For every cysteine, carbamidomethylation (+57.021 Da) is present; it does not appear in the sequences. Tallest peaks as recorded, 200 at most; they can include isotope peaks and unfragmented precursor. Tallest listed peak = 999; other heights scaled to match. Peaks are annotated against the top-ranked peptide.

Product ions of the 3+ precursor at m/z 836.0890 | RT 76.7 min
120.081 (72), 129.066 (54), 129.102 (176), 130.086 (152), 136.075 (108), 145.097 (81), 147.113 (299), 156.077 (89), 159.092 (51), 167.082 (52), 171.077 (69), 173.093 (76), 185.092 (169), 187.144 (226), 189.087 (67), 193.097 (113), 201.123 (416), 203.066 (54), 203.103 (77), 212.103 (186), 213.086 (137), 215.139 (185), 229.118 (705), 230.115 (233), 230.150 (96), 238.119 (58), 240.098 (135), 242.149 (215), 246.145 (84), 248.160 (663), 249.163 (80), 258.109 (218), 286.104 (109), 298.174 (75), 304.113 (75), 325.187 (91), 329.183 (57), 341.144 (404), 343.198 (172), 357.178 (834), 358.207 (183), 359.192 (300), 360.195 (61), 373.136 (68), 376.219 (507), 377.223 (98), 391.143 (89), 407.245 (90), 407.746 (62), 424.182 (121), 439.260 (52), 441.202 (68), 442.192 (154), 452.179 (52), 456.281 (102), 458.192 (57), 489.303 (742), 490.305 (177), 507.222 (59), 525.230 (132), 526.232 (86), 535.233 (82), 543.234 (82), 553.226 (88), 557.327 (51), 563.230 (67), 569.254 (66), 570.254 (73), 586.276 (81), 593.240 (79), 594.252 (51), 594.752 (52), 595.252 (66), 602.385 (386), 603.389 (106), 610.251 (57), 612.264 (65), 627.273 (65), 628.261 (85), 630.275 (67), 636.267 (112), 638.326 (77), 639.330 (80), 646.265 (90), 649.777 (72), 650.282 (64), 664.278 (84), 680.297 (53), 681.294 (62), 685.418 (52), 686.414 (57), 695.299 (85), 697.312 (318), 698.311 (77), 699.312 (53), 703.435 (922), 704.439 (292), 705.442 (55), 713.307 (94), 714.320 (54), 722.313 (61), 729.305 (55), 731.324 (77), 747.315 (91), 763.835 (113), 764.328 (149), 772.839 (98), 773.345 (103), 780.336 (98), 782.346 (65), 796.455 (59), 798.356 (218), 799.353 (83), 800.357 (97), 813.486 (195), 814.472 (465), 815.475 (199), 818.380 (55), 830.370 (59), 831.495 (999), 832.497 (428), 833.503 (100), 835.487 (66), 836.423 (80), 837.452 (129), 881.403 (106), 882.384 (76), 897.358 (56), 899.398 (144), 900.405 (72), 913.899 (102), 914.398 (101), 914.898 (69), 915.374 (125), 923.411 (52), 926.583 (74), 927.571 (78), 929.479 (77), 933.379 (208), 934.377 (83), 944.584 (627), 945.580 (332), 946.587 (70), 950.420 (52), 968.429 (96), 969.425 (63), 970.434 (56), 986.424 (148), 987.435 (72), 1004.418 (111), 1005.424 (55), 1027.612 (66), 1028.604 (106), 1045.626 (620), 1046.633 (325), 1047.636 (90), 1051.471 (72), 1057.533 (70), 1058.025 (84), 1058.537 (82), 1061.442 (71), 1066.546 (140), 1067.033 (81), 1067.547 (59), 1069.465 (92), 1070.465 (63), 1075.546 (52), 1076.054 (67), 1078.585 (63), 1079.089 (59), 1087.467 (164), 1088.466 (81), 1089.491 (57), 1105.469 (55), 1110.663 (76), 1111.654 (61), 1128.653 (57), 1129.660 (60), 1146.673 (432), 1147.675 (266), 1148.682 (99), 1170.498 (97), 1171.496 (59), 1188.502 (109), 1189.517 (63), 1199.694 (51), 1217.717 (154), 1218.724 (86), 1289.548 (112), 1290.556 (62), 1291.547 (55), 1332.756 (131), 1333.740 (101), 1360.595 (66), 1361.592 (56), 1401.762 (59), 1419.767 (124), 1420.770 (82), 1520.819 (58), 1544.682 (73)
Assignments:
  147.113 y1 +K
  248.160 y2 +T
  376.219 y3 +Q
  489.303 y4 +L
  602.385 y5 +L
  703.435 y6 +T
  831.495 y7 +Q
  944.584 y8 +L
  1045.626 y9 +T
  1146.673 y10 +T
  1217.717 y11 +A
  1419.767 y13 +SD
  1520.819 y14 +T
  1075.546 y20++
  229.118 b2 +VE
  357.178 b3 +Q
  569.254 b5 +PD
  697.312 b6 +Q
  798.356 b7 +T
  1289.548 b12
  1360.595 b13 +A
  129.102 y1-H2O
  130.086 y1-NH3
  230.150 y2-H2O
  358.207 y3-H2O
  359.192 y3-NH3
  685.418 y6-H2O
  686.414 y6-NH3
  813.486 y7-H2O
  814.472 y7-NH3
  407.245 y7-H2O++
  1027.612 y9-H2O
  1028.604 y9-NH3
  1128.653 y10-H2O
  1199.694 y11-H2O
  1401.762 y13-H2O
  1066.546 y20-H2O++
  1067.033 y20-NH3++
  881.403 b8-H2O
  882.384 b8-NH3
  968.429 b9-H2O
  1544.682 b15-H2O
  201.123 a2
  329.183 a3
  145.097 int. AT-CO
  171.077 int. TS-H2O
  173.093 int. AT
  185.092 int. PD-CO
  187.144 int. TL-CO
  189.087 int. TS
  203.066 int. SD
  203.103 int. TT
  212.103 int. QT-H2O
  213.086 int. PD
  215.139 int. TL
  230.115 int. QT
  240.098 int. EQ-H2O
  242.149 int. LQ
  258.109 int. EQ
  286.104 int. TSD-H2O
  304.113 int. TSD
  325.187 int. TLQ-H2O
  341.144 int. QPD
  343.198 int. TLQ
  391.143 int. STSD
  442.192 int. PDQT
  456.281 int. LQTL
  630.275 int. PDQTTS
  249.163 y2 isotope
  360.195 y3-NH3 isotope
  377.223 y3 isotope
  407.746 y7-H2O++ isotope
  490.305 y4 isotope
  603.389 y5 isotope
  698.311 b6 isotope
  699.312 b6 2nd isotope
  704.439 y6 isotope
  705.442 y6 2nd isotope
  799.353 b7 isotope
  815.475 y7-NH3 isotope
  832.497 y7 isotope
  833.503 y7 2nd isotope
  945.580 y8 isotope
  946.587 y8 2nd isotope
  969.425 b9-H2O isotope
  970.434 b9-H2O 2nd isotope
  1046.633 y9 isotope
  1047.636 y9 2nd isotope
  1076.054 y20++ isotope
  1129.660 y10-H2O isotope
  1147.675 y10 isotope
  1148.682 y10 2nd isotope
  1218.724 y11 isotope
  1290.556 b12 isotope
  1361.592 b13 isotope
  1420.770 y13 isotope
Peptide: VEQPDQTTSTSDATTLQTLLQTK, 0.99
Modified residues: none | Formula: C104H176N28O43 | Mass error: +0.2 ppm | Backbone bonds with an ion: 18 of 22 | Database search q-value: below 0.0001 | Precursor neutral mass: 2505.245 Da | Residues the ladder does not order: V1-E2, P4-D5, T8-S9, S11-D12

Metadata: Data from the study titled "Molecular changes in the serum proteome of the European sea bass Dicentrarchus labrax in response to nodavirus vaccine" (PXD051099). The sample was prepared from Dicentrarchus labrax. The sample: material: blood serum. Enzymatic digestion was performed using trypsin. Which instrument? Orbitrap Exploris 480.